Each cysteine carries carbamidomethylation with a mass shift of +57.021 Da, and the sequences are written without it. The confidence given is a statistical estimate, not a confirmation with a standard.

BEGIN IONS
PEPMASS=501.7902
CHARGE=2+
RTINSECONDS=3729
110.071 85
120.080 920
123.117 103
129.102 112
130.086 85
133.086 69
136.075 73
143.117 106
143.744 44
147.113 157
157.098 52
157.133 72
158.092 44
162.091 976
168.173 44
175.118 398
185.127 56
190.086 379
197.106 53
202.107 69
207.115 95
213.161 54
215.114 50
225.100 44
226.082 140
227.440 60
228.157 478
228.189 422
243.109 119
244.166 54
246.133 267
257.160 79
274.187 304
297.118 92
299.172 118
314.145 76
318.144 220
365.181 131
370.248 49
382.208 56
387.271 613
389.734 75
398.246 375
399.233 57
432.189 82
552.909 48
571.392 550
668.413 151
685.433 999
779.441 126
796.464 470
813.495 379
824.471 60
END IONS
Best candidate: [Acetyl]-FQNALLVR
Confidence: 45%
Next best: [Acetyl]-FQNALIVR [45%]
Observed mass: 1001.566 Da
Fragment ions for the leading candidate: 175.12 y1, 274.19 y2, 387.27 y3, 571.39 y5, 685.43 y6, 813.50 y7, 190.09 b1, 318.14 b2, 432.19 b3, 158.09 y1-NH3, 257.16 y2-NH3, 370.25 y3-NH3, 668.41 y6-NH3, 796.46 y7-NH3, 162.09 a1, 157.13 int AL-CO, 185.13 int AL, 213.16 int LV, 215.11 int QN-CO, 243.11 int QN, 299.17 int NAL, 314.15 int QNA, 120.08 F immonium

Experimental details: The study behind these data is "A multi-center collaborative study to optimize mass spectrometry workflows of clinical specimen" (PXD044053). Sample origin: Homo sapiens. Digest: trypsin. MS/MS fragmentation: HCD.